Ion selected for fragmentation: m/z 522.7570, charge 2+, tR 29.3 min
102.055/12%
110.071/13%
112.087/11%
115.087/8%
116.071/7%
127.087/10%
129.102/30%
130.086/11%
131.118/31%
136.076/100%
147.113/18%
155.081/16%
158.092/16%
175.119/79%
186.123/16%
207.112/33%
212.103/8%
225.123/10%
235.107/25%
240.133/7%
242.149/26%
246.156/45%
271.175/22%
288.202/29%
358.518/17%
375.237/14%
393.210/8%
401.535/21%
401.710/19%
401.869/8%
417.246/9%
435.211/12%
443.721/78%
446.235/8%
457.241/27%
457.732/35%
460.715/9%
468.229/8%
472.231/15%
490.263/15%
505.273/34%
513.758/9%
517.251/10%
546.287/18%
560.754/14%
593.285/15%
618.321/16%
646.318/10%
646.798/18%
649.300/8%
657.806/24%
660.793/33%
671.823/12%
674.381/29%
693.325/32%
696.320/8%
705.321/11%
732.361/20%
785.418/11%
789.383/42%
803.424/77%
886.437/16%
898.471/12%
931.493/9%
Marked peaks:
- immonium R-NH3, 112.09
- y(1)-NH3, 158.09
- y(1), 175.12
- internal-GPG, 212.10
- y(2)-NH3, 271.18
- y(2), 288.20
- y(3), 375.24
- y(8)-NH3++, 435.21
- y(8)++, 443.72
- y(9)++, 472.23
- y(4), 490.26
- y(5), 618.32
- y(6), 732.36
- y(7), 789.38
- y(8), 886.44
Best hit: TGPGNQDSLR (near certain)
Monoisotopic mass: 1043.4996 Da
Precursor error: -0.1 ppm
Backbone bonds with an ion: 9 of 9
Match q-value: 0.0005
From protein: Torsin-1A-interacting protein 2 (Tor1aip2, Q8BYU6)
Protein's organism: Mus musculus
Observed mass: 1043.499 Da

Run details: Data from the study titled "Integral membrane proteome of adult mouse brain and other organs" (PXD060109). The sample under study is from Mus musculus. Digestion protease: trypsin.